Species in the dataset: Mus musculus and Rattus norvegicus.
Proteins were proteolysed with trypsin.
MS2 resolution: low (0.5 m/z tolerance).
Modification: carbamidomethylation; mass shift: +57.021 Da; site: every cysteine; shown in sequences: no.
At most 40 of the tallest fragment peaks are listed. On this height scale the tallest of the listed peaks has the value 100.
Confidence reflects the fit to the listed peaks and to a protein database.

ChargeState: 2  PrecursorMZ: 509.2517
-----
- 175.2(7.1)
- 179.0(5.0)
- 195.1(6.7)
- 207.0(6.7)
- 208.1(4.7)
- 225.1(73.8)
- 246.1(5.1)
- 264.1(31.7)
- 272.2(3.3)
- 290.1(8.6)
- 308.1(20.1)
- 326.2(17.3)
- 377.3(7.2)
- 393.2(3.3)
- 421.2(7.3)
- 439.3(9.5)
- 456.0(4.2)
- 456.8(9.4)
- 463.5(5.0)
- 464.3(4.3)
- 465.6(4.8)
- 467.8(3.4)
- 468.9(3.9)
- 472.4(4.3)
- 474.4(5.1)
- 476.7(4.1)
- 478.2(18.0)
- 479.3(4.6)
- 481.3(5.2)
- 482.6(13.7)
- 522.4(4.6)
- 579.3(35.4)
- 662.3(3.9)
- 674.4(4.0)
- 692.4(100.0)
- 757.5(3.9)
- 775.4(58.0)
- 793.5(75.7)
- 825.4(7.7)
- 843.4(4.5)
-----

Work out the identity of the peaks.
175.2: y1 +R | 290.1: y2 +D | 377.3: y3 +S | 478.2: y4 +T | 579.3: y5 +T | 692.4: y6 +L | 793.5: y7 +T | 225.1: b2 +SH | 326.2: b3 +T | 439.3: b4 +L | 843.4: b8 | 272.2: y2-H2O | 674.4: y6-H2O | 456.8: y8-H2O 2+ | 207.0: b2-H2O | 308.1: b3-H2O | 421.2: b4-H2O | 522.4: b5-H2O | 825.4: b8-H2O | 479.3: y4 isotope

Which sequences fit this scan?
1. SHTLTTSDR (prob. 99%)

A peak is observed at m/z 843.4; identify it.
The peak at m/z 843.4 comes from b8, that is, the first 8 residues (SHTLTTSD), charge 1+.

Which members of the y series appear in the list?
y1, y2, y3, y4, y5, y6 and y7.